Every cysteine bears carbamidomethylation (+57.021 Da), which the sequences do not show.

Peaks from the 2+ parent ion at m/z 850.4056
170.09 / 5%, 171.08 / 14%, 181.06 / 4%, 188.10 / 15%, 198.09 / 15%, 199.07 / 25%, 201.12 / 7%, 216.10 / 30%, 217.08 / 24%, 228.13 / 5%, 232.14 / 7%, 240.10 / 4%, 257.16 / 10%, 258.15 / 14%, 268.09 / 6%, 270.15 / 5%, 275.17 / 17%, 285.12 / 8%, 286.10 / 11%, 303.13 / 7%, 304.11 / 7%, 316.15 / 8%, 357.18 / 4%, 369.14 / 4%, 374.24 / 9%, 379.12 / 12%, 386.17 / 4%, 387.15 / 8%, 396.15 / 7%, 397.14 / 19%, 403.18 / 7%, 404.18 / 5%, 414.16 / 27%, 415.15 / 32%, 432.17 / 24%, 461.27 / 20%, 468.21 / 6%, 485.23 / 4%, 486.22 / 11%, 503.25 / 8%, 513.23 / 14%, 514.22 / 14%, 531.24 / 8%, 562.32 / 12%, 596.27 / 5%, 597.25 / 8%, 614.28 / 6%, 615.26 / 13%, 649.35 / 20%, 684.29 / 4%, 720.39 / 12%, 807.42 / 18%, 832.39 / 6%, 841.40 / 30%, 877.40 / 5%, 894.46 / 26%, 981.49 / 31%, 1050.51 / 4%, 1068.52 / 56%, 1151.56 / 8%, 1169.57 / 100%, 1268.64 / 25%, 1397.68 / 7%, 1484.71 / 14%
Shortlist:
  QSSEVTSSSSASTSVQK (99%)
Modified residues: none; Chemical formula: C66H114N20O32; Error: +3.4 ppm; Backbone bonds with an ion: 14 of 16; Neutral mass: 1698.797 Da; Order not fixed by the main ion series: Q1-S2, Q16-K17
Fragment ions: 275.17 is y2, 374.24 is y3, 461.27 is y4, 562.32 is y5, 649.35 is y6, 720.39 is y7, 807.42 is y8, 894.46 is y9, 981.49 is y10, 1068.52 is y11, 1169.57 is y12, 1268.64 is y13, 1397.68 is y14, 1484.71 is y15, 216.10 is b2, 303.13 is b3, 432.17 is b4, 531.24 is b5, 257.16 is y2-18, 258.15 is y2-17, 1050.51 is y11-18, 1151.56 is y12-18, 198.09 is b2-18, 199.07 is b2-17, 285.12 is b3-18, 286.10 is b3-17, 414.16 is b4-18, 415.15 is b4-17, 513.23 is b5-18, 514.22 is b5-17, 614.28 is b6-18, 615.26 is b6-17, 188.10 is a2, 503.25 is a5, 841.40 is parent-18^2+, 201.12 is internal VT, 217.08 is internal SE, 228.13 is internal VQ, 304.11 is internal SSE, 316.15 is internal SEV, 403.18 is internal SSEV

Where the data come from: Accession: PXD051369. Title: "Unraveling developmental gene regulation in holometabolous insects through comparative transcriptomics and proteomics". The biological material was derived from Bombyx mori. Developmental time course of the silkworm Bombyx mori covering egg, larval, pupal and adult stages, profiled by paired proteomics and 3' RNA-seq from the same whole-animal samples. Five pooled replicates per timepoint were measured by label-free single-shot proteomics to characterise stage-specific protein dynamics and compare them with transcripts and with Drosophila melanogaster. Sample conditions: material: whole animal; time: pupa, day 3 post-pupation; stage: pupa. Proteolysis was carried out with trypsin. Recorded with HCD fragmentation (instrument: Orbitrap Exploris 480).